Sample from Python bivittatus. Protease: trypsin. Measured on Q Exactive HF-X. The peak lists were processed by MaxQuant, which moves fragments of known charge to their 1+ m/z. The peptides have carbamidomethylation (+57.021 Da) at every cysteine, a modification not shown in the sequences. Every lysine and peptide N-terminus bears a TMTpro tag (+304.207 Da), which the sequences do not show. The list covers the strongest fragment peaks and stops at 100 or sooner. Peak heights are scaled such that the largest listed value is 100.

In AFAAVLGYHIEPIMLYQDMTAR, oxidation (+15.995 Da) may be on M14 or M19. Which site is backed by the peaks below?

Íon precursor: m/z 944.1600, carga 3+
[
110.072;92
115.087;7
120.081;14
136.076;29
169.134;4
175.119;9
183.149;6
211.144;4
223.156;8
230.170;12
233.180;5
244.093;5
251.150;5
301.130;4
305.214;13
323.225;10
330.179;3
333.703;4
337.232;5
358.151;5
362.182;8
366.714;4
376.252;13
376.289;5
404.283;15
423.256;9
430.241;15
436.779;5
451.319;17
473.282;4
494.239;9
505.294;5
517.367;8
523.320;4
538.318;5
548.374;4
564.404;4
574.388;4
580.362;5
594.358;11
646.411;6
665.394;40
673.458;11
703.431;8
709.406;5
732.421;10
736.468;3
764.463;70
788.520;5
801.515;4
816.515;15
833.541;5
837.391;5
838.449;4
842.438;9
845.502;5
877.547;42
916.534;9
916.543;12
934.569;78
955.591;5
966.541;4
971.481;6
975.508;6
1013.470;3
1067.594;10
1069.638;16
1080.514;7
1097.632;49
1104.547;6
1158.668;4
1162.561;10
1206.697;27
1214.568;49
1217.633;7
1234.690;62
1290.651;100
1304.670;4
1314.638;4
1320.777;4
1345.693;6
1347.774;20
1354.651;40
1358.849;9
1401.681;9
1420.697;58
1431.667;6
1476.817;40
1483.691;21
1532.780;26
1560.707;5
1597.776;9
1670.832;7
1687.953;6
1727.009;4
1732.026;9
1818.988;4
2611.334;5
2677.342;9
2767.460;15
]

ion(s): y4 at 494.239 and y8 at 1013.470 | fits: M19 | does not fit: M14. The modification is located at M19, i.e. AFAAVLGYHIEPIMLYQDM[Oxidation]TAR.

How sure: confident
Fragment ions:
* 110.072 = Imm-H
* 120.081 = Imm-F
* 136.076 = Imm-Y
* 175.119 = y1
* 183.149 = int(PI-CO)
* 211.144 = int(PI)
* 223.156 = int(HI-CO)
* 244.093 = int(QD)
* 251.150 = int(HI)
* 301.130 = int(YH)
* 305.214 = tag ion
* 330.179 = y3-NH3
* 358.151 = int(GYH)
* 376.252 = b1
* 430.241 = y4-CH4SO
* 494.239 = y4
* 523.320 = b2
* 594.358 = b3
* 665.394 = b4
* 736.468 = a5
* 764.463 = b5
* 877.547 = b6
* 934.569 = b7
* 1013.470 = y8
* 1069.638 = a8
* 1080.514 = y9-CH4SO
* 1097.632 = b8
* 1206.697 = a9
* 1234.690 = b9
* 1290.651 = y11-CH4SO
* 1347.774 = b10
* 1354.651 = y11
* 1476.817 = b11
* 1483.691 = y12
* 1532.780 = y13-CH4SO